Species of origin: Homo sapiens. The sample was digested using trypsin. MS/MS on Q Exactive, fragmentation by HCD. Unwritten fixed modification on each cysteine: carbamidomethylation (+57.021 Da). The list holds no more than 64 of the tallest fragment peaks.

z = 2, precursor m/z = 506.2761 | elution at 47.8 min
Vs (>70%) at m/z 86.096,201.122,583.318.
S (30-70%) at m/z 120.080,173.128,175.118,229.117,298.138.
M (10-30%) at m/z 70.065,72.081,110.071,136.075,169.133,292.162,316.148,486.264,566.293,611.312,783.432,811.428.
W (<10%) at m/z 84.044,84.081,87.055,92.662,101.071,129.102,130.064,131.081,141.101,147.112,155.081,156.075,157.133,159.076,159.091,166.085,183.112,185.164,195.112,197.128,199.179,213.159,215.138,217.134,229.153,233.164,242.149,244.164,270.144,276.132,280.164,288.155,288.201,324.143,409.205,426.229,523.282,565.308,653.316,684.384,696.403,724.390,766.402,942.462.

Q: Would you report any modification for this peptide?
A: No modification to report.

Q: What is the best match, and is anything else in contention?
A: DLSLPPVDR
Confidence: strong
Close rivals: -

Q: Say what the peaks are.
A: 70.065 imm P, 72.081 imm V, 86.096 imm L/I, 169.133 internal-PV-CO, 175.118 y1, 195.112 internal-PP, 197.128 internal-PV, 201.122 a2, 229.117 b2, 288.155 a3, 292.162 y5 2+, 298.138 b3-H2O, 316.148 b3, 409.205 internal-PPVD, 486.264 y4, 565.308 y5-H2O, 566.293 y5-NH3, 583.318 y5, 696.403 y6, 766.402 y7-NH3, 783.432 y7

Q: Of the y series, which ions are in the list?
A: y1, y4, y5, y6 and y7.